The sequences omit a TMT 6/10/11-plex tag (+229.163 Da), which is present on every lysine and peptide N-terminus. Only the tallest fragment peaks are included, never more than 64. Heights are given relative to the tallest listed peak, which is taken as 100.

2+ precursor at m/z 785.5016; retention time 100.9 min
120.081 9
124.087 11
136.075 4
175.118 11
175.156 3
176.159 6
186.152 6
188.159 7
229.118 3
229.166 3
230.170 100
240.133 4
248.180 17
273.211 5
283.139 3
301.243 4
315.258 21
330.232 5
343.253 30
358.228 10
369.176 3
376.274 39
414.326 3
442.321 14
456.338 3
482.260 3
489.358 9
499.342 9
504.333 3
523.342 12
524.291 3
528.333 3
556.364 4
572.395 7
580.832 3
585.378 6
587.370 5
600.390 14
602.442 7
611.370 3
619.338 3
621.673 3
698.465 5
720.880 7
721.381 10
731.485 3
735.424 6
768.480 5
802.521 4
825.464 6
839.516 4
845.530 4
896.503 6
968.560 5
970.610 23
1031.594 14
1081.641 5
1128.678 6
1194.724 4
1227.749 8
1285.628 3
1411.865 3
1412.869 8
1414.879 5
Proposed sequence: IVGTPAAELLK, 0.99
Chemical formula: C67[13C]8H130N14[15N]2O19
Intensity explained: 58%
Bonds covered: 9 of 10
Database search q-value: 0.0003
Order not fixed by the main ion series: P5-A6
Fragment annotation:
230.170  whole tag
240.133  int. PAA
315.258  a1
343.253  b1
369.176  int. PAAE
376.274  y1
414.326  a2
442.321  b2
482.260  int. PAAEL
489.358  y2
499.342  b3
572.395  a4
600.390  b4
602.442  y3
731.485  y4
768.480  b6
802.521  y5
839.516  b7
968.560  b8
970.610  y7
1081.641  b9
1128.678  y9
1194.724  b10
1227.749  y10

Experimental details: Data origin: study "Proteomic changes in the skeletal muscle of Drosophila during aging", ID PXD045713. The sample analysed here came from Drosophila melanogaster. The sample: run type: fraction series; strain: w1118; material: thorax (skeletal muscle), male; mixed conditions: age 1 week and 8 weeks; fraction: 4. Proteolysis was carried out with trypsin. The measurements used Orbitrap Fusion as the mass spectrometer and HCD for fragmentation.